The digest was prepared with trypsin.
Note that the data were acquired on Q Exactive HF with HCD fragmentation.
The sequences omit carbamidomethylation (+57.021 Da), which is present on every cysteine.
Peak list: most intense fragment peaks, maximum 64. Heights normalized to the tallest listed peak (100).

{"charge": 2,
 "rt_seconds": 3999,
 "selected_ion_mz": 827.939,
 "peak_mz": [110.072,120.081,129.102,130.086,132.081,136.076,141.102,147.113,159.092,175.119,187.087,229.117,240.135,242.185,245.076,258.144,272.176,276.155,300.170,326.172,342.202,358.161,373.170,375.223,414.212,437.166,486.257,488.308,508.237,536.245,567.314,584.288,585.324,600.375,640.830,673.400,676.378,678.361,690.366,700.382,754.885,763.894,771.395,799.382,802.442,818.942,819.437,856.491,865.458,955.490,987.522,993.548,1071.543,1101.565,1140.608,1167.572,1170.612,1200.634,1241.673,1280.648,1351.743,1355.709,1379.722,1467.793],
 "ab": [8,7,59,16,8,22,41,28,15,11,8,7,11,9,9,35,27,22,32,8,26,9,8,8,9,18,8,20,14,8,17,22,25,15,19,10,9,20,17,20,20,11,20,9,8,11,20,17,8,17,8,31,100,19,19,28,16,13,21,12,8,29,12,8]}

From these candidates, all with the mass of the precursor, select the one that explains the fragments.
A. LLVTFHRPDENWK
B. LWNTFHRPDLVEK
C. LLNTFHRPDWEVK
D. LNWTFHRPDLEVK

B fits best. How many b and y ions does each candidate match? 3 for A, 23 for B, 6 for C and 17 for D.

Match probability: 99%
Explained peaks: {"y1 +K": 147.113, "y2 +E": 276.155, "y3 +V": 375.223, "y4 +L": 488.308, "y6 +PD": 700.382, "y7 +R": 856.491, "y8 +H": 993.548, "y9 +F": 1140.608, "y10 +T": 1241.673, "y11 +N": 1355.709, "y11++": 678.361, "y12++ +W": 771.395, "b2 +LW": 300.170, "b3 +N": 414.212, "b6 +TFH": 799.382, "b7 +R": 955.490, "b9 +PD": 1167.572, "b9++": 584.288, "b10 +L": 1280.648, "b10++": 640.830, "b11 +V": 1379.722, "b11++": 690.366, "b12++ +E": 754.885, "y1-H2O": 129.102, "y1-NH3": 130.086, "y2-H2O": 258.144, "y5-H2O": 585.324, "a2": 272.176, "precursor-H2O++": 818.942, "internal DL": 229.117, "internal PDL": 326.172, "internal LVE": 342.202, "immonium H": 110.072, "immonium F": 120.081, "immonium W": 159.092, "precursor-H2O++ iso1": 819.437}